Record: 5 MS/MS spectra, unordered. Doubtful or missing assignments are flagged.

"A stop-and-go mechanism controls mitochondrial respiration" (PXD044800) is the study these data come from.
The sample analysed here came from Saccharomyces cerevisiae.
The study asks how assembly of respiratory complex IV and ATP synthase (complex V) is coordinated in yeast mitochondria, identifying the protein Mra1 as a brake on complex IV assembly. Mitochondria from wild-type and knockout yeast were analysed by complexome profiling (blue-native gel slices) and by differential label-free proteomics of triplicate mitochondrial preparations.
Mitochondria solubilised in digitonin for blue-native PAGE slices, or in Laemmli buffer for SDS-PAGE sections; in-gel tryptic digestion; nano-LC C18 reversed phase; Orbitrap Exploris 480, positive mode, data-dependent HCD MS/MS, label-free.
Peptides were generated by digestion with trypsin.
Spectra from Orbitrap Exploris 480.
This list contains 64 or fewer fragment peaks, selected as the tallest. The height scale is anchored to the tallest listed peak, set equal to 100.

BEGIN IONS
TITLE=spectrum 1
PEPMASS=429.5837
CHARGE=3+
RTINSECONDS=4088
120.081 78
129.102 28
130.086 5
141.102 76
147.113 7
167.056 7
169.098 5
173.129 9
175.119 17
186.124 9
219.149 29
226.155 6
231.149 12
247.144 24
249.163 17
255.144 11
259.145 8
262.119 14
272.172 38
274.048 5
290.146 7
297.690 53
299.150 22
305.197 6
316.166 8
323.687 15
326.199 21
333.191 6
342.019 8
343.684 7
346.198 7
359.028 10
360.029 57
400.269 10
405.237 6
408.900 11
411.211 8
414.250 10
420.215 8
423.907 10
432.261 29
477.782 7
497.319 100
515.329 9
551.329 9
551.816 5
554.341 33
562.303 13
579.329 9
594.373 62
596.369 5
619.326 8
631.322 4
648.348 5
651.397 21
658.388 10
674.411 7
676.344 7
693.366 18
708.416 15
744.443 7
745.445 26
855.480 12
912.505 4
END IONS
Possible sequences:
#1 K(cam)FVFNPPKPR: moderate
#2 (cam)-KFVFNPPKPR: very low
Interpreted peaks for the leading candidate: y4 497.319, imm. F 120.081, y5 594.373, y5²⁺ 297.690, y2 272.172, int FV-CO 219.149, b3 432.261, int FV 247.144, b5 693.366, y1 175.119, y4²⁺ 249.163, y6 708.416, int FN 262.119, b4-NH3 562.303, y7 855.480, y2-NH3 255.144, b3-H2O 414.250, y3 400.269, p-NH3³⁺ 423.907, b4 579.329, b2-NH3 316.166, b5-NH3 676.344, y6-NH3²⁺ 346.198, y8²⁺ 477.782, int PK 226.155, a2 305.197, b2 333.191

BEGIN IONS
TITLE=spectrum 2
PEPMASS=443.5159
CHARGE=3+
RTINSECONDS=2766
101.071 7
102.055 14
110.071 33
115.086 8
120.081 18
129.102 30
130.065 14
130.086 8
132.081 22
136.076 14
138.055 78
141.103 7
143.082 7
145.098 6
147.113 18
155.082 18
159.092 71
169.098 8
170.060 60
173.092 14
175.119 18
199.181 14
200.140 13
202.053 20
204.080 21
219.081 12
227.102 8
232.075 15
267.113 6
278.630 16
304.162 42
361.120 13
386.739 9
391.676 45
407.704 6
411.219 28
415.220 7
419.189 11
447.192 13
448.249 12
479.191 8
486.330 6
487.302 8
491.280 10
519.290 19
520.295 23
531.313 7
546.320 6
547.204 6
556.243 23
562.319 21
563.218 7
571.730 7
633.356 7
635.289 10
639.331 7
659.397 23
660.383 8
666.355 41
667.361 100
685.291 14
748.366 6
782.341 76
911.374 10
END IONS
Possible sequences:
#1 WC(cam)AEPEHDER: very high
Interpreted peaks: y6 782.341, imm. W 159.092, y6²⁺ 391.676, y2 304.162, imm. H 110.071, y4 556.243, y1 175.119, y4²⁺ 278.630, imm. E 102.055, y5 685.291, y7-H2O²⁺ 447.192, int C(cam)AE 361.120, y3 419.189, int PEHD 479.191, y9-NH3²⁺ 563.218, y9²⁺ 571.730, b4 547.204

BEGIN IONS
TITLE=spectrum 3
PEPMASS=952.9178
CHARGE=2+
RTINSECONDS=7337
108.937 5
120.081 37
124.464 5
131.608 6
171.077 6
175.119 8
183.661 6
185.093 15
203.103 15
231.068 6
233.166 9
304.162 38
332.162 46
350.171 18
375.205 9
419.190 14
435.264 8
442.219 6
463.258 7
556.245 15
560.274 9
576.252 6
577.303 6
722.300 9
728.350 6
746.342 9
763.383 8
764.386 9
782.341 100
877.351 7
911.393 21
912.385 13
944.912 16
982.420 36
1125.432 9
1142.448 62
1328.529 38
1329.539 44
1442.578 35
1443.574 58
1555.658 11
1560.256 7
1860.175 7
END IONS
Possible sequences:
#1 TTFLNWC(cam)AEPEHDER: very high
Interpreted peaks: y6 782.341, y9 1142.448, y11 isotope 1443.574, b3-H2O 332.162, y10 isotope 1329.539, y2 304.162, y10 1328.529, imm. F 120.081, y8 982.420, y11 1442.578, y7 911.393, b3 350.171, b2 203.103, b2-H2O 185.093, y4 556.245, y3 419.190, y12 1555.658, b6-NH3 746.342, y9-NH3 1125.432, b5-NH3 560.274, int FLN 375.205, a4 435.264, y1 175.119, b6 763.383, b4 463.258, b5 577.303

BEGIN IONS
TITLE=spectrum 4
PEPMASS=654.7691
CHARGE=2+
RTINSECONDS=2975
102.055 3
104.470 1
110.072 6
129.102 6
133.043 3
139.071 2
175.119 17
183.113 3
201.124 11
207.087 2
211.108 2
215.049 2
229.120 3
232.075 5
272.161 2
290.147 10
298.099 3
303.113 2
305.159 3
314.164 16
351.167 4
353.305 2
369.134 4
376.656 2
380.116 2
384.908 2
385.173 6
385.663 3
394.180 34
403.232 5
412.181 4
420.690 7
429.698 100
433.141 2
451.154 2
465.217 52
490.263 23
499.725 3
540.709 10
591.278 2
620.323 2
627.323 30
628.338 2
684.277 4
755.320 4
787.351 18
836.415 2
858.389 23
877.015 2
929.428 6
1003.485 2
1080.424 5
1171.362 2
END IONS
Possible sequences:
#1 EVC(triox)AAC(cam)HSLDR: high
Interpreted peaks: y7²⁺ 429.698, y8²⁺ 465.217, y6²⁺ 394.180, y5 627.323, y7 858.389, y4 490.263, y6 787.351, y1 175.119, y5²⁺ 314.164, a2 201.124, y2 290.147, y9²⁺ 540.709, y7-H2O²⁺ 420.690, y8 929.428, y6-H2O²⁺ 385.173, imm. H 110.072, int AC(cam) 232.075, y3 403.232, y9 1080.424, int AC(cam)H 369.134, imm. C(cam) 133.043, y5-H2O²⁺ 305.159, a1 102.055, b2 229.120, y6-NH3²⁺ 385.663, int C(cam)H 298.099, b4-H2O 433.141, b4 451.154, b2-H2O 211.108, b3 380.116, int AAC(cam) 303.113

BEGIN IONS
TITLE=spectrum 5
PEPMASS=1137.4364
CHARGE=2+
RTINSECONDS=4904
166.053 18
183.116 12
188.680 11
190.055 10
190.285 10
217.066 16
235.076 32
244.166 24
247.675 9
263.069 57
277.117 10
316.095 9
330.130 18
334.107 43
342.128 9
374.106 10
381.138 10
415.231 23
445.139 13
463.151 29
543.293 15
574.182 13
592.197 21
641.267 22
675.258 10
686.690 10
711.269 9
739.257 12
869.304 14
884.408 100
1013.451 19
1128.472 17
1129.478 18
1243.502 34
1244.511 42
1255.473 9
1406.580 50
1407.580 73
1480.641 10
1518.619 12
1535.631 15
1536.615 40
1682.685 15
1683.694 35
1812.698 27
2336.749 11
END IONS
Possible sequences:
#1 N(deam)M(ox)AEEFEYDDEPDEQGNPK: very high
Interpreted peaks: y8 884.408, y12 isotope 1407.580, b2 263.069, y12 1406.580, b3 334.107, y11 isotope 1244.511, y11 1243.502, a2 235.076, b4 463.151, y2 244.166, y4 415.231, b5 592.197, y9 1013.451, int AEE 330.130, y10 isotope 1129.478, y10 1128.472, y13 1535.631, y5 543.293, y14 1682.685, b4-H2O 445.139, b5-H2O 574.182, b6 739.257, int EF 277.117, b6-CH4SO 675.258, b3-H2O 316.095, int DEP 342.128, a6 711.269